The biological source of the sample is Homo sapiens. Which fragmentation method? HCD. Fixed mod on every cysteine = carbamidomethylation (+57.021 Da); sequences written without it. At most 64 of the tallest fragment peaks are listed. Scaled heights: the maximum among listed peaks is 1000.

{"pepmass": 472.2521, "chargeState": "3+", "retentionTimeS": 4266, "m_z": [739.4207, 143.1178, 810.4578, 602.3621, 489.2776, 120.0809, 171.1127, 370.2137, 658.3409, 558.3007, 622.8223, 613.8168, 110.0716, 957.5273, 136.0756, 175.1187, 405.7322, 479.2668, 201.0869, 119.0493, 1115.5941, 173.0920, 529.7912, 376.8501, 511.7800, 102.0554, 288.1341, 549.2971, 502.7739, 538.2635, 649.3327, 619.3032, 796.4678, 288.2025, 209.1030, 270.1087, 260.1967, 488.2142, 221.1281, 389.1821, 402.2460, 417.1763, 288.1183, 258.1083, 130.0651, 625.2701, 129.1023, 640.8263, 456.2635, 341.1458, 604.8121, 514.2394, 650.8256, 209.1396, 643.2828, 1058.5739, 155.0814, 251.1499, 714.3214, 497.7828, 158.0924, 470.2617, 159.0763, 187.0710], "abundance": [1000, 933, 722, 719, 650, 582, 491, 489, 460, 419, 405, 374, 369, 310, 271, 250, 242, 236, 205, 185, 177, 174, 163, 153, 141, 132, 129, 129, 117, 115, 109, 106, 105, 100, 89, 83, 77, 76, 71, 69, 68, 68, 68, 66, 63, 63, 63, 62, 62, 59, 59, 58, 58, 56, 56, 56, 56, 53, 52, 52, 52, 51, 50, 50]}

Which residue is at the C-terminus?
Arginine, i.e. R.

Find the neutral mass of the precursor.
From (m/z − 1.00728) × 3 we get 1413.734 Da.

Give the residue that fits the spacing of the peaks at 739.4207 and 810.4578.
Measured gap 71.0371 versus residue mass 71.0371: a match to alanine (A).

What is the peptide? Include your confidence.
VAEGTFAHLSNLR (secure)

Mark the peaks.
ion	m/z
y6	739.42
a2	143.12
y7	810.46
y5	602.36
y4	489.28
imm(F)	120.08
b2	171.11
y6(2+)	370.21
y12(2+)	658.34
y10(2+)	558.30
y11(2+)	622.82
y11-18(2+)	613.82
imm(H)	110.07
y8	957.53
y1	175.12
y7(2+)	405.73
y8(2+)	479.27
internal-AE	201.09
y10	1115.59
internal-AE-28	173.09
y9(2+)	529.79
imm(E)	102.06
y10-18(2+)	549.30
y12-18(2+)	649.33
y2	288.20
internal-AH	209.10
internal-EGT-18	270.11
y3	402.25
internal-EGT	288.12
internal-AEG	258.11
y9	1058.57
internal-HL	251.15
y1-17	158.09
y8-18(2+)	470.26
internal-GT	159.08
internal-EG	187.07

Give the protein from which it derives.
Carboxypeptidase N subunit 2 (CPN2, P22792), residues 304 to 316.

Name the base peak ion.
At m/z 739.4207: y6, corresponding to the last 6 residues (HLSNLR), charge 1+.